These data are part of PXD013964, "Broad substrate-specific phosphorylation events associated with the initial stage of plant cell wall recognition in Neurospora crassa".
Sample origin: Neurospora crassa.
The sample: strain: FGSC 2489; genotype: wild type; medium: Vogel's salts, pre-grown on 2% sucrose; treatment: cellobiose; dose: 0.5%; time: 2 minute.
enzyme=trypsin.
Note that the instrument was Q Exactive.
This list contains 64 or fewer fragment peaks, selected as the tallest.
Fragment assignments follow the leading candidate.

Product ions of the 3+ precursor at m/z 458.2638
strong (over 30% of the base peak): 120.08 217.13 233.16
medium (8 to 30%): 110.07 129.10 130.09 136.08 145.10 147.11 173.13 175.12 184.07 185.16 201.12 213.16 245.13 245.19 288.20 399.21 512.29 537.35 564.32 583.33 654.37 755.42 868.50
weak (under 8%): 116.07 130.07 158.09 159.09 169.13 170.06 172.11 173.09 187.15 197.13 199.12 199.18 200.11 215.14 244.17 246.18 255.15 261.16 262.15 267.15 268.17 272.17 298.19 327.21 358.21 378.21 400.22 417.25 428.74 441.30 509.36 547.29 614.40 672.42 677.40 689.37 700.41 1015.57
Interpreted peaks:
* 175.12 = y1
* 262.15 = y2
* 399.21 = y3
* 200.11 = y3++
* 512.29 = y4
* 583.33 = y5
* 654.37 = y6
* 755.42 = y7
* 378.21 = y7++
* 868.50 = y8
* 1015.57 = y9
* 261.16 = b2
* 358.21 = b3
* 158.09 = y1-NH3
* 245.13 = y2-NH3
* 233.16 = a2
* 145.10 = int(TA-CO)
* 173.09 = int(TA)
* 187.15 = int(LT-CO)
* 197.13 = int(LT-H2O)
* 215.14 = int(LT)
* 110.07 = imm H
* 120.08 = imm F
ID: FLPFLTAALHSR
Posterior probability: 99%
Modifications: none | Elemental formula: C66H101N17O15 | Mass error: +2.4 ppm | Explained intensity: 54% | Cleavages seen: 10 of 11 | Measured neutral mass: 1371.770 Da | Order taken from the database: F1-L2